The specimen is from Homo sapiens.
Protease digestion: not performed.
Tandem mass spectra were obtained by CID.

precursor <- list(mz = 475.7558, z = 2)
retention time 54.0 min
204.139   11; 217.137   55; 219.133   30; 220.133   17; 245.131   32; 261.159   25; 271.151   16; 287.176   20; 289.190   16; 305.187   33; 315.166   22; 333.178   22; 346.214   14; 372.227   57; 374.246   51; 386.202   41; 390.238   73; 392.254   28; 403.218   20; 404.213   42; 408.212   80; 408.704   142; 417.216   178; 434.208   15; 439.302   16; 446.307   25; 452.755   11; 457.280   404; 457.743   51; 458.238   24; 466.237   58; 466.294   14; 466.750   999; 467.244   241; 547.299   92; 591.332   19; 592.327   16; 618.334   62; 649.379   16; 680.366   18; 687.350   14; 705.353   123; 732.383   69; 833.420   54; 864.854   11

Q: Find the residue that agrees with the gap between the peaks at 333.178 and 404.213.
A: gap=71.035; residue=alanine (A); residue mass=71.037

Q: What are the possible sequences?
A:
1. NRYIANTV - almost certain

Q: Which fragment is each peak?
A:
- parent-H2O^2, 466.750
- parent-NH3^2, 467.244
- b7^2, 417.216
- b7-NH3^2, 408.704
- b4, 547.299
- b7-H2O^2, 408.212
- b6, 732.383
- b5, 618.334
- b7, 833.420
- y4, 404.213
- y4-H2O, 386.202
- y2, 219.133
- y3, 333.178
- y3-H2O, 315.166
- y6, 680.366
- b2, 271.151
- b3, 434.208